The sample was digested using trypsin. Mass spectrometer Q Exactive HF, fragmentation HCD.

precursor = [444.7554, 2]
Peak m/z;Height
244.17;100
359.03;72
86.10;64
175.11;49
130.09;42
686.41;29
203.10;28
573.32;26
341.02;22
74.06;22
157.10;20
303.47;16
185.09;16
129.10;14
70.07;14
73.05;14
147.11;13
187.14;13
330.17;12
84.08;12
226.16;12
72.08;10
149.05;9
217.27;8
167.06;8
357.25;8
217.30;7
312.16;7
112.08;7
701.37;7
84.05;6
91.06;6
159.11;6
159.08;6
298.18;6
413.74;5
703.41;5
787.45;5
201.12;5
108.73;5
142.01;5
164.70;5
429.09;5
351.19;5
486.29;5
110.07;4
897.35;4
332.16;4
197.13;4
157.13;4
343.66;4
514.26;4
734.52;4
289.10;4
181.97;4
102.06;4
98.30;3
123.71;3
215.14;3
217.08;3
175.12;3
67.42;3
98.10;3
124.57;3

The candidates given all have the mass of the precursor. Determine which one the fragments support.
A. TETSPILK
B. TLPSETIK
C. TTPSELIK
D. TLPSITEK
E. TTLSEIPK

E fits best.

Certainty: 99%
Peak assignments: y2 (244.17), Imm-L/I (86.10), a2 (175.11), y1-NH3 (130.09), y6 (686.41), b2 (203.10), y5 (573.32), a1 (74.06), b2-H2O (185.09), y1-H2O (129.10), Imm-P (70.07), y1 (147.11), int TL-CO (187.14), int LSE (330.17), Imm-K-NH3 (84.08), y2-H2O (226.16), y3 (357.25), int LSE-H2O (312.16), Imm-E-H2O (84.05), b3-H2O (298.18), y7 (787.45), int LS (201.12), y4 (486.29), int TL-H2O (197.13), Imm-E (102.06), int TL (215.14), int SE (217.08)